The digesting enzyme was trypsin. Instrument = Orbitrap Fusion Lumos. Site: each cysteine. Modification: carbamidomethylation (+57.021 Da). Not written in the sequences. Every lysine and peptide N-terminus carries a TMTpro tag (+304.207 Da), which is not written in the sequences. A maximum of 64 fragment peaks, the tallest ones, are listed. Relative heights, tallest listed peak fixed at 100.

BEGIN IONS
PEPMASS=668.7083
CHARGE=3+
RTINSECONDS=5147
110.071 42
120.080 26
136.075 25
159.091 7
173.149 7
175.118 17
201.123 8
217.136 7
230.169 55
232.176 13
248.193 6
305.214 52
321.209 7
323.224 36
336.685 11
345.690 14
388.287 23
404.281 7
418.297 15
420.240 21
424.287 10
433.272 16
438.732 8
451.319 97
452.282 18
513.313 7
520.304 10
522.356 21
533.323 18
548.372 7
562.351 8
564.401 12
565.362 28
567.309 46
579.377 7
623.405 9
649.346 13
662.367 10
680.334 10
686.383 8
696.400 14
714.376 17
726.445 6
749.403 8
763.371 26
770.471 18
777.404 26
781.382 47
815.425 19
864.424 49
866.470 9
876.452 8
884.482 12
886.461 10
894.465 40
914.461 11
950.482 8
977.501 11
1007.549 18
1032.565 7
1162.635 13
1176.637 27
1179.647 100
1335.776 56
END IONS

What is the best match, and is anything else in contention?
* QSCTILISTMNK - very high

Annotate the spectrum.
whole tag 305.214
b1 433.272
y1 451.319
b2 520.304
y2 565.362
b3 680.334
y3 696.400
b4-H2O 763.371
b4 781.382
y5-H2O 866.470
b5-H2O 876.452
y5 884.482
b5 894.465
b6 1007.549

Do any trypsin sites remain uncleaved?
No.

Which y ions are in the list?
y1, y2, y3 and y5.

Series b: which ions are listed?
b1, b2, b3, b4, b5 and b6.

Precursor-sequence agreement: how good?
The error is -0.5 ppm, given a calculated m/z of 668.7086.